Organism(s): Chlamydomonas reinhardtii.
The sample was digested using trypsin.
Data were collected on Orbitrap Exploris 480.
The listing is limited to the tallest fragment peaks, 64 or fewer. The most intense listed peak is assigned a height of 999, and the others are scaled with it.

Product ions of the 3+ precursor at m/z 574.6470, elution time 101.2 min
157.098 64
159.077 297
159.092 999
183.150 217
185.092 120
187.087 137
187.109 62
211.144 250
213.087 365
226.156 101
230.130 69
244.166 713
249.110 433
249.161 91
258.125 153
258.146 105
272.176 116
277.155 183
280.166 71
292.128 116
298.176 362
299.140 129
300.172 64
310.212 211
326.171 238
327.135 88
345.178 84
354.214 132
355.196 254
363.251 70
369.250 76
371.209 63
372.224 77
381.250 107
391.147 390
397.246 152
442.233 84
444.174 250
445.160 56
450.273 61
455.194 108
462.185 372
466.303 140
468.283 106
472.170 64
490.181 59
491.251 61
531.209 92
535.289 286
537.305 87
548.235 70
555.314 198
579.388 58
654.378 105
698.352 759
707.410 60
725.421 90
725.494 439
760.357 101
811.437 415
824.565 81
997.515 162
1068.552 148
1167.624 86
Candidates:
- SAVSPLVAWIYYQPK (confidence 99%)
Elemental formula: C84H124N18O21
Precursor error: +0.2 ppm
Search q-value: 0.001
Source protein: Flagellar associated protein (CHLRE_02g081050v5, A0A2K3E0J7)
Fragment ions:
- 157.098: int SP-CO
- 159.077: b2
- 159.092: imm W
- 183.150: int PL-CO
- 185.092: int SP
- 187.109: int VS
- 211.144: int PL
- 226.156: y2-H2O
- 230.130: int AW-CO
- 244.166: y2
- 249.161: int IY-CO
- 258.125: int AW
- 258.146: b3
- 272.176: int WI-CO
- 277.155: int IY
- 280.166: int SPL-H2O
- 292.128: int YQ
- 298.176: int SPL
- 299.140: int YY-CO
- 300.172: int WI
- 310.212: int PLV
- 327.135: int YY
- 345.178: b4
- 354.214: y3-H2O
- 355.196: y3-NH3
- 371.209: int AWI
- 372.224: y3
- 381.250: int PLVA
- 397.246: int VSPL
- 442.233: b5
- 455.194: int YYQ
- 535.289: y4
- 537.305: b6-H2O
- 555.314: b6
- 654.378: b7
- 698.352: y5
- 707.410: b8-H2O
- 725.421: b8
- 811.437: y6
- 997.515: y7
- 1068.552: y8
- 1167.624: y9